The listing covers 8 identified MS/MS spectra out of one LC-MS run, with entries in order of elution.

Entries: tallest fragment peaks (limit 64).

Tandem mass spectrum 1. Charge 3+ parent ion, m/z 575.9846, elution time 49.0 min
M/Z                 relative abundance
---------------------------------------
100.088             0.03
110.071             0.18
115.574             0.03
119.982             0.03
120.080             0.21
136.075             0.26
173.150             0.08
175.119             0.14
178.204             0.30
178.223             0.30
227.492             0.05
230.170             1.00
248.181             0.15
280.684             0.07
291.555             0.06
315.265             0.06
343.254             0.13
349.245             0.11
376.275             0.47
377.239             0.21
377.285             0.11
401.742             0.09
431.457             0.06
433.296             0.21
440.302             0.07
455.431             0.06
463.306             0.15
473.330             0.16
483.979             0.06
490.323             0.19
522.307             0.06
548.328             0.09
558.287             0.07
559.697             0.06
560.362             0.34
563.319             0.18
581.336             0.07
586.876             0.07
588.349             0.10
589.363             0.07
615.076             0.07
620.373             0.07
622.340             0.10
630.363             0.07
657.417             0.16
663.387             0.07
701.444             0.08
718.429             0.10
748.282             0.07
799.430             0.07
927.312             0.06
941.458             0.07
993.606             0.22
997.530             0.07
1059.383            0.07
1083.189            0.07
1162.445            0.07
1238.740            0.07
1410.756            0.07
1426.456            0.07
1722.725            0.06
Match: [+229.1629]-FWYTNQPPSK[+229.1629]
Confidence: confident
Backbone bonds with an ion: 6 of 9 | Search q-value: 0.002 | Protein: Transmembrane protein 182 (Tmem182, B2RVY9) | Taxon: Mus musculus
Fragment annotation: 120.080 -> imm. F, 136.075 -> imm. Y, 230.170 -> tag ion, 280.684 -> y3++, 349.245 -> a1, 376.275 -> y1, 377.239 -> b1, 463.306 -> y2, 560.362 -> y3, 563.319 -> b2, 657.417 -> y4

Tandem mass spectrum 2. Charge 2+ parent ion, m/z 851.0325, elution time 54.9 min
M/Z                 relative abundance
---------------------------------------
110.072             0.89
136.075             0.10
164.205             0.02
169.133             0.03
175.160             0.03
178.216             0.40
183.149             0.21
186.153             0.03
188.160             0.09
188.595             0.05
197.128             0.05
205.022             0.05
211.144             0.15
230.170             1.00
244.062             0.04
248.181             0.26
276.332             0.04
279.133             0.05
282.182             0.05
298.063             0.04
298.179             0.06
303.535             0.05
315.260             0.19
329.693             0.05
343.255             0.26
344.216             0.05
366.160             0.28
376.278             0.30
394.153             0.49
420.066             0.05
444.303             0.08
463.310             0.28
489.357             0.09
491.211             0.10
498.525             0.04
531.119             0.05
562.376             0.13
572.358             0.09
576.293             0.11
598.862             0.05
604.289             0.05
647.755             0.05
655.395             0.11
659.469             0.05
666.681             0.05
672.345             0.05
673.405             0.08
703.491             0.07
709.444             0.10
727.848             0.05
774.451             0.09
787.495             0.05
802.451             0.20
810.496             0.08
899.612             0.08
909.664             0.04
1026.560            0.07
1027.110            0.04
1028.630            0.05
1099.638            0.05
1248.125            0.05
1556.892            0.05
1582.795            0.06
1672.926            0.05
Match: [+229.1629]-LTQTEPVTLIK[+229.1629]
Confidence: confident
Backbone bonds with an ion: 9 of 10 | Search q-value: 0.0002 | Protein: Titin (Ttn, A2ASS6) | Taxon: Mus musculus
Fragment annotation: 230.170 -> tag ion, 298.179 -> int PVT, 315.260 -> a1, 343.255 -> b1, 376.278 -> y1, 444.303 -> b2, 489.357 -> y2, 572.358 -> b3, 655.395 -> b4-H2O, 673.405 -> b4, 703.491 -> y4, 774.451 -> a5, 802.451 -> b5, 899.612 -> y6, 1099.638 -> b8

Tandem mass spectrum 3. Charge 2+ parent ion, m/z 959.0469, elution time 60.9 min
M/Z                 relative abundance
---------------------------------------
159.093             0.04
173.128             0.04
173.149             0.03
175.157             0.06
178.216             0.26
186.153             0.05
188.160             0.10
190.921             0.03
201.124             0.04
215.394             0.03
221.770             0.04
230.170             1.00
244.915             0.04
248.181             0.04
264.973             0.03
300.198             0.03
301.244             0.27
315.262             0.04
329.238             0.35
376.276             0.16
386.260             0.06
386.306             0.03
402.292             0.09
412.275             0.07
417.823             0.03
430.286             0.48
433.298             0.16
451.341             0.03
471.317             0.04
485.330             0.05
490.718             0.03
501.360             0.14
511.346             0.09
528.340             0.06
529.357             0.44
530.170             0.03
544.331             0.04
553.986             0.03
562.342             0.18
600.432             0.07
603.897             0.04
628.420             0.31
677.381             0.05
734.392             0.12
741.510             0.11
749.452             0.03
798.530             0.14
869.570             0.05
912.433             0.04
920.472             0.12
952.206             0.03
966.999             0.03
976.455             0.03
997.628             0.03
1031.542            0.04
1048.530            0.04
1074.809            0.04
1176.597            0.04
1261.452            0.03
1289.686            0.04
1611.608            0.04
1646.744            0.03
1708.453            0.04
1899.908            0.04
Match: [+229.1629]-VTVVLGAQWGDEGK[+229.1629]
Confidence: confident
Backbone bonds with an ion: 12 of 13 | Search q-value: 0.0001
Fragment annotation: 159.093 -> imm. W, 173.128 -> int TV-CO, 201.124 -> int TV, 230.170 -> tag ion, 301.244 -> a1, 329.238 -> b1, 376.276 -> y1, 402.292 -> a2, 412.275 -> b2-H2O, 430.286 -> b2, 433.298 -> y2, 501.360 -> a3, 511.346 -> b3-H2O, 529.357 -> b3, 544.331 -> y3-H2O, 562.342 -> y3, 600.432 -> a4, 628.420 -> b4, 734.392 -> y5, 741.510 -> b5, 798.530 -> b6, 869.570 -> b7, 920.472 -> y6, 997.628 -> b8, 1048.530 -> y7, 1176.597 -> y9, 1289.686 -> y10

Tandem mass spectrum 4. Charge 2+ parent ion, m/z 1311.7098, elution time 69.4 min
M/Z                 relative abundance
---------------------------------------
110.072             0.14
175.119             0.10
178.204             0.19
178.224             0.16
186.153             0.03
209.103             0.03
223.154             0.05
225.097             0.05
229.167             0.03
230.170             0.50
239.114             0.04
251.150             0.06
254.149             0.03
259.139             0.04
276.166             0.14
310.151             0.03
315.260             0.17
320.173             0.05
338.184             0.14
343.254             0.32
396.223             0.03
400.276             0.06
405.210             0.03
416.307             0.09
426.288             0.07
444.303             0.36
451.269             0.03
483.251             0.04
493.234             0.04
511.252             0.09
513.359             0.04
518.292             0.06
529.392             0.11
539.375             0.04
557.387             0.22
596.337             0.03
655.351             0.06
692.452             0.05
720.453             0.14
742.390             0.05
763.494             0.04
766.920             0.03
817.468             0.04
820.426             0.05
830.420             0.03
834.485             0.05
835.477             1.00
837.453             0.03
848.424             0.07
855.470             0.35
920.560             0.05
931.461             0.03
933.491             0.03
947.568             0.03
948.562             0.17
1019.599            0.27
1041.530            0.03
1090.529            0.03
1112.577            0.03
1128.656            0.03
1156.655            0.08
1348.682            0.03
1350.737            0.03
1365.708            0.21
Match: [+229.1629]-LTLYDIAHTPGVAADLSHIETR
Confidence: confident
Backbone bonds with an ion: 18 of 21 | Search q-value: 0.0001 | Protein: Malate dehydrogenase, mitochondrial (Mdh2, P08249) | Taxon: Mus musculus
Fragment annotation: 110.072 -> imm. H, 175.119 -> y1, 209.103 -> int AH, 223.154 -> int HI-CO, 225.097 -> int SH, 230.170 -> tag ion, 239.114 -> int HT, 251.150 -> int HI, 254.149 -> int PGV, 259.139 -> y2-NH3, 276.166 -> y2, 310.151 -> int AHT, 315.260 -> a1, 320.173 -> int LSH-H2O, 338.184 -> int LSH, 343.254 -> b1, 396.223 -> int PGVAA, 405.210 -> y3, 416.307 -> a2, 426.288 -> b2-H2O, 444.303 -> b2, 451.269 -> int LSHI, 493.234 -> int TLYD, 511.252 -> int PGVAAD, 518.292 -> y4, 529.392 -> a3, 539.375 -> b3-H2O, 557.387 -> b3, 655.351 -> y5, 692.452 -> a4, 720.453 -> b4, 742.390 -> y6, 817.468 -> b5-H2O, 835.477 -> b5, 837.453 -> y7-H2O, 855.470 -> y7, 920.560 -> a6, 948.562 -> b6, 1019.599 -> b7, 1041.530 -> y9, 1112.577 -> y10, 1128.656 -> a8, 1156.655 -> b8, 1348.682 -> y13-NH3, 1365.708 -> y13

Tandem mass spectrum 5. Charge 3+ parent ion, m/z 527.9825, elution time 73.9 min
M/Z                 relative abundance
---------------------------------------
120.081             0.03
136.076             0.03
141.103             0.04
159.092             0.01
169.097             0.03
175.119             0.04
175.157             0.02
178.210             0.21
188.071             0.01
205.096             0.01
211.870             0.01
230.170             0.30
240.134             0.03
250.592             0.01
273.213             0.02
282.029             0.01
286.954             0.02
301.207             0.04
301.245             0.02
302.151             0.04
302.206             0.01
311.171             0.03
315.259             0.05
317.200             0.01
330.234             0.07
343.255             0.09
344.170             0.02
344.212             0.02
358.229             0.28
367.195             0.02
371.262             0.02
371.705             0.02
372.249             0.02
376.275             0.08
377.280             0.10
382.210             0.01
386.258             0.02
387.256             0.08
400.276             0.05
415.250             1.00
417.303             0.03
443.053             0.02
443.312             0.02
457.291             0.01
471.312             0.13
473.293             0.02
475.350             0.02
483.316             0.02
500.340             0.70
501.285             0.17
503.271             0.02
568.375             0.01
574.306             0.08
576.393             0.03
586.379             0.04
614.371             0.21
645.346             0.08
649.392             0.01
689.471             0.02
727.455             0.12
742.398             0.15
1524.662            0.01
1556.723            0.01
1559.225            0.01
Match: [+229.1629]-AAELLLPAAAAWR
Confidence: confident
Backbone bonds with an ion: 9 of 12 | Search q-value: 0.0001 | Protein: Queuosine 5'-phosphate N-glycosylase/hydrolase (QNG1, G3X8U3) | Taxon: Mus musculus
Fragment annotation: 159.092 -> imm. W, 175.119 -> y1, 230.170 -> tag ion, 240.134 -> int PAA, 273.213 -> a1, 301.207 -> b1, 311.171 -> int PAAA, 344.170 -> y2-NH3, 371.705 -> y7++, 382.210 -> int PAAAA, 473.293 -> a3, 501.285 -> b3, 503.271 -> y4, 574.306 -> y5, 586.379 -> a4, 614.371 -> b4, 645.346 -> y6, 727.455 -> b5, 742.398 -> y7

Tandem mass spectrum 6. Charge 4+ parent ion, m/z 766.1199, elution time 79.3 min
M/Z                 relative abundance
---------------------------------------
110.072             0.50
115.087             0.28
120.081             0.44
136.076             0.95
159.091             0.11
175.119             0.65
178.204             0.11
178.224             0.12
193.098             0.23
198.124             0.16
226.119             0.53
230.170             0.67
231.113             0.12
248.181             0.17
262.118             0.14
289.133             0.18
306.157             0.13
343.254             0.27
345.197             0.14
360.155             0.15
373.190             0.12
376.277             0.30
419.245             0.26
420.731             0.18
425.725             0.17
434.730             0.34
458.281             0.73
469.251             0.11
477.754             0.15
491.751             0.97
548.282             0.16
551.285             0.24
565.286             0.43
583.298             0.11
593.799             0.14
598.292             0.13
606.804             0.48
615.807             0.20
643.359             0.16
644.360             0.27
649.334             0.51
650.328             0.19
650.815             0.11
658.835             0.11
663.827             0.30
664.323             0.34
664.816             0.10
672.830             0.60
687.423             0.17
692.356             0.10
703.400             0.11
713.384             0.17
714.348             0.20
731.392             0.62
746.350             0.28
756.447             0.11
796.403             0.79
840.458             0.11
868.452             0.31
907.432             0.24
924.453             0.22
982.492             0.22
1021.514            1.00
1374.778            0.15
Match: [+229.1629]-LDWSHNFTNM[+15.9949]LGYTDPQFTELMR
Confidence: probable
Backbone bonds with an ion: 18 of 22 | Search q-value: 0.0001
Fragment annotation: 110.072 -> imm. H, 120.081 -> imm. F, 136.076 -> imm. Y, 159.091 -> imm. W, 175.119 -> y1, 198.124 -> int PQ-CO, 226.119 -> int PQ, 230.170 -> tag ion, 262.118 -> int NF, 289.133 -> y2-NH3, 306.157 -> y2, 343.254 -> b1, 419.245 -> y3, 425.725 -> b5-H2O++, 434.730 -> b5++, 458.281 -> b2, 491.751 -> b6++, 548.282 -> y4, 565.286 -> b7++, 606.804 -> b8-H2O++, 615.807 -> b8++, 644.360 -> b3, 649.334 -> y5, 663.827 -> b9-H2O++, 664.323 -> b9-NH3++, 672.830 -> b9++, 703.400 -> a4, 713.384 -> b4-H2O, 731.392 -> b4, 746.350 -> b10++, 796.403 -> y6, 840.458 -> a5, 868.452 -> b5, 907.432 -> y7-NH3, 924.453 -> y7, 982.492 -> b6, 1021.514 -> y8

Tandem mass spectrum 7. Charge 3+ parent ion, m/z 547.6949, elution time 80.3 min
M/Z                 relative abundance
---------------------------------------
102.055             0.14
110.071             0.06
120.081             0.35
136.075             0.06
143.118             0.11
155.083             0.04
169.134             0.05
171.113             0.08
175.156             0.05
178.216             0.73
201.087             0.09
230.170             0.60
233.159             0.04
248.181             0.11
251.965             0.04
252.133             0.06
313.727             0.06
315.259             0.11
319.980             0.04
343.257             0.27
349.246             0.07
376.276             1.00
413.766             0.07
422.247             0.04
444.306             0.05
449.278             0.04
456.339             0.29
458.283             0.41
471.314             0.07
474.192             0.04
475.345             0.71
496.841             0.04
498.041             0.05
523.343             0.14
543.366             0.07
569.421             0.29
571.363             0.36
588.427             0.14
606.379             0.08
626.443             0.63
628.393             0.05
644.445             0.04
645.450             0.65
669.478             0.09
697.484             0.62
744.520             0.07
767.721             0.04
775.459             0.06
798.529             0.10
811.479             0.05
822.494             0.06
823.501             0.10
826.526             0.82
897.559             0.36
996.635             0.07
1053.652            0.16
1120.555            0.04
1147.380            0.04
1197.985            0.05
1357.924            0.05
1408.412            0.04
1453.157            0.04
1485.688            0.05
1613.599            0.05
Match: [+229.1629]-LLLGAEAVGLVK[+229.1629]
Confidence: confident
Backbone bonds with an ion: 11 of 11 | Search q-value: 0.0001 | Protein: Anoctamin-10 (Ano10, Q8BH79) | Taxon: Mus musculus
Fragment annotation: 102.055 -> imm. E, 143.118 -> int LG-CO, 171.113 -> int LG, 201.087 -> int AE, 230.170 -> tag ion, 315.259 -> a1, 343.257 -> b1, 376.276 -> y1, 456.339 -> b2, 475.345 -> y2, 569.421 -> b3, 588.427 -> y3, 626.443 -> b4, 645.450 -> y4, 697.484 -> b5, 744.520 -> y5, 798.529 -> y6-NH3, 826.526 -> b6, 897.559 -> b7, 996.635 -> b8, 1053.652 -> b9

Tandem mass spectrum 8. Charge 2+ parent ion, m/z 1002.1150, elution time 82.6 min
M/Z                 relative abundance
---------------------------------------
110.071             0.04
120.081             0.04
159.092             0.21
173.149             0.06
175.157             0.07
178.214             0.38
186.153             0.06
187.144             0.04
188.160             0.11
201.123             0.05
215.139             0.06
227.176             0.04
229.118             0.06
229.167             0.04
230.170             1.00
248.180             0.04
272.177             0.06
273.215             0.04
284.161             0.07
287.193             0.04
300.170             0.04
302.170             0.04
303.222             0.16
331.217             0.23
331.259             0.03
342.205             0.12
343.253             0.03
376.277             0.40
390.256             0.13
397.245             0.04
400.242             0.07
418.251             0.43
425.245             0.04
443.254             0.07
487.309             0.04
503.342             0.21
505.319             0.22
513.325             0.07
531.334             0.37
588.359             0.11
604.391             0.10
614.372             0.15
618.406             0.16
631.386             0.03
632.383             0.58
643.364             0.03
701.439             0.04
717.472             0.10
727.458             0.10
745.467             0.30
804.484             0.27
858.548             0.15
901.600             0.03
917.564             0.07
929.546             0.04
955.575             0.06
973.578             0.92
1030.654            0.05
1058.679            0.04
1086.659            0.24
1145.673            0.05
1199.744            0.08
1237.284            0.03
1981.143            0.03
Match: [+229.1629]-TSLTLLDLIWLEK[+229.1629]
Confidence: confident
Backbone bonds with an ion: 12 of 12 | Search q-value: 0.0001
Fragment annotation: 159.092 -> imm. W, 187.144 -> int LT-CO, 201.123 -> int SL, 215.139 -> int LT, 227.176 -> int LL, 229.118 -> int LD, 230.170 -> tag ion, 272.177 -> int IW-CO, 284.161 -> int SLT-H2O, 300.170 -> int IW, 302.170 -> int SLT, 303.222 -> a1, 331.217 -> b1, 342.205 -> int LLD, 376.277 -> y1, 390.256 -> a2, 400.242 -> b2-H2O, 418.251 -> b2, 443.254 -> int TLLD, 487.309 -> y2-H2O, 503.342 -> a3, 505.319 -> y2, 513.325 -> b3-H2O, 531.334 -> b3, 604.391 -> a4, 614.372 -> b4-H2O, 618.406 -> y3, 632.383 -> b4, 717.472 -> a5, 727.458 -> b5-H2O, 745.467 -> b5, 804.484 -> y4, 858.548 -> b6, 917.564 -> y5, 955.575 -> b7-H2O, 973.578 -> b7, 1030.654 -> y6, 1086.659 -> b8, 1145.673 -> y7, 1199.744 -> b9

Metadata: Sample from Mus musculus. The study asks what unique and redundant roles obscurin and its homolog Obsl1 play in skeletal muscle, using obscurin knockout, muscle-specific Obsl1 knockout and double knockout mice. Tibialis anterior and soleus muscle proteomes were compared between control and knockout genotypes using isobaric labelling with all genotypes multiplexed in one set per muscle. Recorded for this sample: run type: fraction series; material: soleus muscle. Cleavage enzyme: trypsin. The instrument in this experiment was LTQ Orbitrap Elite; ions were fragmented by HCD.